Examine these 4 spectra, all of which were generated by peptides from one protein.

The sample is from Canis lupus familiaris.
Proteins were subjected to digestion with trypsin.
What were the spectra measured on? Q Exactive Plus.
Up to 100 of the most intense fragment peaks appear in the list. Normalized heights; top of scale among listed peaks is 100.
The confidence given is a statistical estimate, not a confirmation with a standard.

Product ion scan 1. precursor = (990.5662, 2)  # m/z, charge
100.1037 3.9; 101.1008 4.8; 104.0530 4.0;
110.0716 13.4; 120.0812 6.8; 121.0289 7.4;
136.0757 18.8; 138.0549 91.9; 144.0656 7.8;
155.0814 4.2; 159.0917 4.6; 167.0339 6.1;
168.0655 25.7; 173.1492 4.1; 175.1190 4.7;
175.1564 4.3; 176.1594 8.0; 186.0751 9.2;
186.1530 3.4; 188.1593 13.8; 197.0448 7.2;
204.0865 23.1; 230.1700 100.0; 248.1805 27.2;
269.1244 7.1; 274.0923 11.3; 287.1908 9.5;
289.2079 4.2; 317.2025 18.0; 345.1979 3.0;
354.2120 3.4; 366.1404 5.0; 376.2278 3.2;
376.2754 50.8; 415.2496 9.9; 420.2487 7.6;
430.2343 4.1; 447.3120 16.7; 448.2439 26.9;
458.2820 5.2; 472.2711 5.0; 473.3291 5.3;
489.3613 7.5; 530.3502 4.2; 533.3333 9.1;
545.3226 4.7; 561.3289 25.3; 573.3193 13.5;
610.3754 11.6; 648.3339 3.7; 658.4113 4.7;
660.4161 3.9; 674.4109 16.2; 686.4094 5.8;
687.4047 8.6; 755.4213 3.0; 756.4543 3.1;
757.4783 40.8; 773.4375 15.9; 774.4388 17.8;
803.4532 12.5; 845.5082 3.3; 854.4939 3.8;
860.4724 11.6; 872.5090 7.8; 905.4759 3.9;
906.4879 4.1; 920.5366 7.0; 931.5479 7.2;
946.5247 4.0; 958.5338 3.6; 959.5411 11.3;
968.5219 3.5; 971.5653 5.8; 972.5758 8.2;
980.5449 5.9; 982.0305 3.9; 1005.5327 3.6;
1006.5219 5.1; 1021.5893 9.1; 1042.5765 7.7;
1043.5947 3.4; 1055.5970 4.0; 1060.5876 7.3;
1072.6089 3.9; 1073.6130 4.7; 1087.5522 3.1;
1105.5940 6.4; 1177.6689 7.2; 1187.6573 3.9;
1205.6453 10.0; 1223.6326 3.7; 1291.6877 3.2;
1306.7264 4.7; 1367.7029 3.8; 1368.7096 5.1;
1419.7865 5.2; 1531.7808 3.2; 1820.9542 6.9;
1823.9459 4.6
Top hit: [+229.1629]-SMIIEGVTYPGNIK[+229.1629]
Assignment confidence: 0.99
Ion assignments:
104.0530 Imm-M
136.0757 Imm-Y
230.1700 tag ion
269.1244 int. PGN
289.2079 a1
317.2025 b1
376.2754 y1
420.2487 a2
430.2343 b2-H2O
448.2439 b2
489.3613 y2
533.3333 a3
561.3289 b3
660.4161 y4
674.4109 b4
757.4783 y5
803.4532 b5
860.4724 b6
920.5366 y6
931.5479 a7
959.5411 b7
1021.5893 y7
1042.5765 b8-H2O
1060.5876 b8
1177.6689 y9
1205.6453 b9-H2O
1223.6326 b9
1306.7264 y10
1419.7865 y11

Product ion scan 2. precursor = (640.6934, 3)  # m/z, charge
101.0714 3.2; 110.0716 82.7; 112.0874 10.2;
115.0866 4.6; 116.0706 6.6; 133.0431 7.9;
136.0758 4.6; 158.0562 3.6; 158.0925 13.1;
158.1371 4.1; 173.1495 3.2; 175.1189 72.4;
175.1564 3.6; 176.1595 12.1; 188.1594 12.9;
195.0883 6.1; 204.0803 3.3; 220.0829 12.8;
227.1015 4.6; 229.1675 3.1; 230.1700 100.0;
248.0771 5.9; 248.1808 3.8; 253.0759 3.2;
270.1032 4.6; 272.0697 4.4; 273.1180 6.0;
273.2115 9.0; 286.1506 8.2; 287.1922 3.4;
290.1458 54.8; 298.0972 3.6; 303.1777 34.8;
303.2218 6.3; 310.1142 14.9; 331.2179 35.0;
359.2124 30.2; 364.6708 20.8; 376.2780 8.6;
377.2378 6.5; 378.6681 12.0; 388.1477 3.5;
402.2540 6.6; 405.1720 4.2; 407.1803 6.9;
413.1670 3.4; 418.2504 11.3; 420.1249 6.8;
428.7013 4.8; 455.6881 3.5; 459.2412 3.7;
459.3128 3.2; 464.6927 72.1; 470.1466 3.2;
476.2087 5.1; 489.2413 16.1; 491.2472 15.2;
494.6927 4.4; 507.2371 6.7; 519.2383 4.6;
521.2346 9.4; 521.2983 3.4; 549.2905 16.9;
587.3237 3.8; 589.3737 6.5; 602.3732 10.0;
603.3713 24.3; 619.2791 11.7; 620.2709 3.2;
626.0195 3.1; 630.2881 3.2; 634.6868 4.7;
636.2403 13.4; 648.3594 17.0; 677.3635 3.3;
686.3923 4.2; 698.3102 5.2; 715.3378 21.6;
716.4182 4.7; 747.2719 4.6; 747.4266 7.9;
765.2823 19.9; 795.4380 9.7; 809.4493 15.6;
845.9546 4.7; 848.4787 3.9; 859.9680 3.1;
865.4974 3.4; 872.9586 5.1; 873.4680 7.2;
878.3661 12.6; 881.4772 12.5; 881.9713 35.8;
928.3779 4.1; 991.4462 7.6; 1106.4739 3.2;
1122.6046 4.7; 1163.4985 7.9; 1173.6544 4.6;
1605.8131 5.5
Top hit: [+229.1629]-TSMVVTK[+229.1629]PEGEQR
Assignment confidence: 0.99
Ion assignments:
101.0714 Imm-Q
112.0874 Imm-R-NH3
158.0925 y1-NH3
175.1189 y1
230.1700 tag ion
286.1506 y2-NH3
303.1777 y2
303.2218 a1
331.2179 b1
413.1670 int. PEGE
418.2504 b2
489.2413 y4
521.2983 a3
549.2905 b3
587.3237 y8 2+
603.3713 b7 2+
634.6868 precursor-H2O 3+
648.3594 b4
686.3923 y10 2+
698.3102 y6-NH3
715.3378 y6
716.4182 b9 2+
747.4266 b5
809.4493 b11 2+
848.4787 b6

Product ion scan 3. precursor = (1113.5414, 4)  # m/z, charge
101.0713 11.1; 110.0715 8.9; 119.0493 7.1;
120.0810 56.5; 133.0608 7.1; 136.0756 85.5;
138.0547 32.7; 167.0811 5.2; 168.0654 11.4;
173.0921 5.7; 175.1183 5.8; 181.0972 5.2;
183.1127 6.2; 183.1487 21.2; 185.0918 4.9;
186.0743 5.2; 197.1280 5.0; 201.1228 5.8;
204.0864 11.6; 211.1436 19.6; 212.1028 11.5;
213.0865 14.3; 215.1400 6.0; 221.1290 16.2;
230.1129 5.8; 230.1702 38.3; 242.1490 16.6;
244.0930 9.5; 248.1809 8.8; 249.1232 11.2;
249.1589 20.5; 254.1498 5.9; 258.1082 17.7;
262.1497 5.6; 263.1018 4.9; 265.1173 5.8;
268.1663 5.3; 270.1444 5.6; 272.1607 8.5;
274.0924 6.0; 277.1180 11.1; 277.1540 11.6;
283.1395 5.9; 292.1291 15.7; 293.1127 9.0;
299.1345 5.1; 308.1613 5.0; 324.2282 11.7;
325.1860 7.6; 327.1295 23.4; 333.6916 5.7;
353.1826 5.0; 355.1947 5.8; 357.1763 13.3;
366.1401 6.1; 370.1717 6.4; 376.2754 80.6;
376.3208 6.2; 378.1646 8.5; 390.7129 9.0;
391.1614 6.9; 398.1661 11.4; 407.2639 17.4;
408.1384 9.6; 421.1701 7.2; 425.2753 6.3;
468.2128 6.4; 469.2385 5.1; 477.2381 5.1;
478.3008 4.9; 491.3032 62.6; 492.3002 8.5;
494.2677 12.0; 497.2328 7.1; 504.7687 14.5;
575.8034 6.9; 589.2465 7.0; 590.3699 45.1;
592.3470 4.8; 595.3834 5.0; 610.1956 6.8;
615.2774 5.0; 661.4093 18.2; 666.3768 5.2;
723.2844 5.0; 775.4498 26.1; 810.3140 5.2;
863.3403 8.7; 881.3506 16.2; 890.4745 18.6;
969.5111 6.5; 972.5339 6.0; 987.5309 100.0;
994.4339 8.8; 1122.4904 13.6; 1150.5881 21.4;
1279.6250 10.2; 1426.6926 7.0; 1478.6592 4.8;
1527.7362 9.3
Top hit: IYEDSDSALQLQDFYQEVANPLLTAVTFEYPDNAVDK[+229.1629]
Assignment confidence: 0.90
Ion assignments:
101.0713 Imm-Q
120.0810 Imm-F
136.0756 Imm-Y
173.0921 int. TA
183.1127 int. VT-H2O
183.1487 int. PL-CO
185.0918 int. PD-CO
197.1280 int. LT-H2O
201.1228 int. VT
211.1436 int. PL
212.1028 int. NP
213.0865 int. PD
215.1400 int. LT
221.1290 int. TF-CO
230.1129 int. QE-CO
230.1702 tag ion
242.1490 int. LQ
244.0930 int. QD
249.1232 int. TF
249.1589 a2
254.1498 int. SAL-H2O
258.1082 int. QE
263.1018 int. DF
265.1173 int. YE-CO
272.1607 int. SAL
277.1180 int. FE
277.1540 b2
283.1395 int. ANP
292.1291 int. YQ
293.1127 int. YE
324.2282 int. PLL
325.1860 int. NPL
327.1295 int. PDN
357.1763 int. LQD
376.2754 y1
378.1646 int. TFE
391.1614 int. QDF
398.1661 int. PDNA
408.1384 int. YED
421.1701 int. YQE
425.2753 int. PLLT
491.3032 y2
494.2677 y7 2+
497.2328 int. PDNAV
575.8034 y8 2+
590.3699 y3
595.3834 int. PLLTAV
661.4093 y4
723.2844 b6
775.4498 y5
810.3140 b7
863.3403 b8-H2O
881.3506 b8
890.4745 y6
969.5111 y7-H2O
987.5309 y7
994.4339 b9
1122.4904 b10
1150.5881 y8
1279.6250 y9
1426.6926 y10
1478.6592 b13
1527.7362 y11

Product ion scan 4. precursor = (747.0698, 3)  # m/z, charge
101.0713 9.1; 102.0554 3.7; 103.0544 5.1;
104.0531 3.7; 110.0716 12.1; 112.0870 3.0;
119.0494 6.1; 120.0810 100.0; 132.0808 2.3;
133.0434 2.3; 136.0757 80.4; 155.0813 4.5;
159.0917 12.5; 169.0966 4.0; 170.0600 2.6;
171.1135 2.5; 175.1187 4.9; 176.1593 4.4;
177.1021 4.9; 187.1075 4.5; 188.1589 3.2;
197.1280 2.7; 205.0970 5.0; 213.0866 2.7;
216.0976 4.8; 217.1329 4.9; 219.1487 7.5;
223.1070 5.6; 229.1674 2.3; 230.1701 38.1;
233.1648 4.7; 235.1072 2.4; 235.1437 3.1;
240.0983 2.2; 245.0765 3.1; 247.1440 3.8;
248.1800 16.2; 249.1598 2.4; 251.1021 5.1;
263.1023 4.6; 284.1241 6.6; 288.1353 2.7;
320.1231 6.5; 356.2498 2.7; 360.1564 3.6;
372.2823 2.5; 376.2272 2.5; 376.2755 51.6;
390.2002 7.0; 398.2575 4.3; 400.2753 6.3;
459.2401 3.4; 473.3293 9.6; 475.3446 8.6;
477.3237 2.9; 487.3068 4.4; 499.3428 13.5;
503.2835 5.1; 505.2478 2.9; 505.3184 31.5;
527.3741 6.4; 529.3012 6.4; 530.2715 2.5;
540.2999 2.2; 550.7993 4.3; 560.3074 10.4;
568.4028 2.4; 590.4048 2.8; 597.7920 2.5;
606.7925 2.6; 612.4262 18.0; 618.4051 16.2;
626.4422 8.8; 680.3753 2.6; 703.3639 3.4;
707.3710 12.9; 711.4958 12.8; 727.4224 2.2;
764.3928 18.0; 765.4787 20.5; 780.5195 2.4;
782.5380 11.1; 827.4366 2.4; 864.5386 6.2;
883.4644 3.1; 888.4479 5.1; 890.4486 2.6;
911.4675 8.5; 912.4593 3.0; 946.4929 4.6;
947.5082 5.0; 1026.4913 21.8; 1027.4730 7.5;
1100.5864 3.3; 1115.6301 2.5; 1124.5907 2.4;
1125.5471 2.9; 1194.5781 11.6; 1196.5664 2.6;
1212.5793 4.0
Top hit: [+229.1629]-C[+57.0215]LGFGFDVSYVFLEK[+229.1629]
Assignment confidence: 0.99
Ion assignments:
102.0554 Imm-E
120.0810 Imm-F
133.0434 Imm-C(cam)
136.0757 Imm-Y
169.0966 int. VS-H2O
171.1135 int. LG
177.1021 int. GF-CO
187.1075 int. VS
205.0970 int. GF
219.1487 int. VF-CO
223.1070 int. SY-CO
230.1701 tag ion
235.1072 int. FD-CO
247.1440 int. VF
251.1021 int. SY
263.1023 int. FD
320.1231 int. GFD
376.2755 y1
390.2002 b1
487.3068 y2-H2O
503.2835 b2
505.3184 y2
560.3074 b3
618.4051 y3
707.3710 b4
764.3928 b5
765.4787 y4
864.5386 y5
883.4644 a6
911.4675 b6
1026.4913 b7
1125.5471 b8
1194.5781 b9-H2O
1212.5793 b9

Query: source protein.
Inter-alpha-trypsin inhibitor heavy chain 4 (ITIH4, A0A8C0M760).

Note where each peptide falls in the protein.
SMIIEGVTYPGNIK (157-170), CLGFGFDVSYVFLEK (483-497), IYEDSDSALQLQDFYQEVANPLLTAVTFEYPDNAVDK (509-545), TSMVVTKPEGEQR (658-670).

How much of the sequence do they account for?
Residues covered: 79; residues in the protein: 986; coverage: 8%.